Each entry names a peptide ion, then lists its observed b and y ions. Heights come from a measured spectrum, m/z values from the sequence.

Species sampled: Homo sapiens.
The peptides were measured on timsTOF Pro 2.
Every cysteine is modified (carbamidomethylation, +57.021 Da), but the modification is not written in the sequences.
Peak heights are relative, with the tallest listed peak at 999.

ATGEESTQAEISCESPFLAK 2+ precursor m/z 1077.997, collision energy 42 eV
  359.1561  300 b_4
  488.1987  839 b_5
  575.2308  679 b_6
  575.3552  999 y_5
  662.3872  889 y_6
  676.2784  490 b_7
  791.4298  270 y_7
  804.3370  649 b_8
  875.3741  849 b_9
  951.4604  440 y_8
  1004.4167  340 b_10
  1038.4924  450 y_9
  1117.5007  220 b_11
  1151.5765  729 y_10
  1204.5328  460 b_12
  1280.6191  529 y_11
  1351.6562  100 y_12
  1479.7148  110 y_13
  1580.6381  450 b_15

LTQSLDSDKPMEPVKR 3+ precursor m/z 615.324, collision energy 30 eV
  402.2823  369 y_3
  428.7391  657 y_7^2
  492.7866  999 y_8^2
  499.3351  666 y_4
  593.8161  414 y_10^2
  628.3777  234 y_5
  651.3295  621 y_11^2
  658.3406  540 b_6
  707.8716  765 y_12^2
  751.3876  540 y_13^2
  759.4182  90 y_6
  815.4169  576 y_14^2
  856.4709  558 y_7
  860.3996  360 b_8
  865.9407  963 y_15^2
  984.5659  360 y_8
  988.4946  297 b_9
  1186.6249  279 y_10

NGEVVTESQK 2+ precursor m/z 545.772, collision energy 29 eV
  275.1714  143 y_2
  301.1143  237 b_3
  362.2034  250 y_3
  400.1827  209 b_4
  491.2460  165 y_4
  499.2511  94 b_5
  592.2937  852 y_5
  600.2988  110 b_6
  691.3621  999 y_6
  790.4305  795 y_7
  919.4731  121 y_8
  976.4946  48 y_9

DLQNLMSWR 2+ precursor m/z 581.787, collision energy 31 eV
  357.1768  236 b_3
  361.1983  210 y_2
  448.2303  278 y_3
  471.2198  249 b_4
  579.2708  417 y_4
  584.3038  191 b_5
  692.3549  469 y_5
  715.3444  178 b_6
  802.3763  49 b_7
  806.3978  999 y_6
  934.4564  291 y_7

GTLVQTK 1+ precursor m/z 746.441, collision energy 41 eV
  248.1605  459 y_2
  272.1605  648 b_3
  371.2289  792 b_4
  376.2191  810 y_3
  475.2875  648 y_4
  499.2875  999 b_5
  588.3715  477 y_5
  600.3351  396 b_6
  689.4192  432 y_6

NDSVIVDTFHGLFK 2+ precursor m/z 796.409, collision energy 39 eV
  230.0771  427 b_2
  294.1812  481 y_2
  317.1092  819 b_3
  416.1776  855 b_4
  464.2867  337 y_4
  529.2617  674 b_5
  601.3456  475 y_5
  628.3301  397 b_6
  743.3570  277 b_7
  748.4141  367 y_6
  844.4047  265 b_8
  849.4617  608 y_7
  964.4887  692 y_8
  991.4731  241 b_9
  1063.5571  999 y_9
  1128.5320  313 b_10
  1176.6411  608 y_10
  1185.5535  126 b_11
  1275.7096  271 y_11
  1298.6376  235 b_12
  1362.7416  84 y_12

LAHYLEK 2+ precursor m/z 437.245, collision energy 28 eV
  276.1554  274 y_2
  322.1874  488 b_3
  389.2395  176 y_3
  485.2507  271 b_4
  552.3028  469 y_4
  598.3348  52 b_5
  689.3617  999 y_5
  727.3774  102 b_6
  760.3988  519 y_6

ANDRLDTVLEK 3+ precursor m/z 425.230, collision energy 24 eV
  276.1554  129 y_2
  343.1668  225 b_6^2
  389.2395  347 y_3
  457.2154  147 b_4
  487.2875  205 y_8^2
  488.3079  156 y_4
  544.8010  999 y_9^2
  570.2994  167 b_5
  589.3555  258 y_5
  601.8224  634 y_10^2
  685.3264  165 b_6
  704.3825  113 y_6
  786.3741  171 b_7
  817.4666  145 y_7
  885.4424  85 b_8
  998.5266  22 b_9

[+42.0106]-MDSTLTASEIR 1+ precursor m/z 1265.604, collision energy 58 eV
  288.2030  999 y_2
  590.2490  637 b_5
  691.2967  145 b_6
  789.4465  608 y_7
  849.3658  434 b_8
  890.4942  565 y_8
  977.5262  796 y_9
  978.4084  956 b_9
  1092.5531  767 y_10

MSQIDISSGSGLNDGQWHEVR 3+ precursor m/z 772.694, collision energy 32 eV
  219.0798  233 b_2
  347.1384  337 b_3
  403.2299  230 y_3
  456.2278  104 y_7^2
  460.2224  823 b_4
  513.7412  334 y_8^2
  540.2889  66 y_4
  570.7627  181 y_9^2
  575.2494  288 b_5
  655.8154  230 y_11^2
  688.3334  300 b_6
  699.3315  193 y_12^2
  726.3682  187 y_5
  727.8422  161 y_13^2
  771.3582  233 y_14^2
  775.3655  95 b_7
  814.8742  999 y_15^2
  854.4268  199 y_6
  862.3975  66 b_8
  871.4163  250 y_16^2
  911.4482  37 y_7
  919.4189  204 b_9
  928.9297  803 y_17^2
  957.4260  66 b_18^2
  985.4717  314 y_18^2
  1049.5011  210 y_19^2
  1063.4724  32 b_11
  1071.4814  144 b_20^2
  1093.0171  233 y_20^2
  1140.5181  138 y_9
  1310.6237  124 y_11
  1405.6263  86 b_14
  1541.7091  104 y_14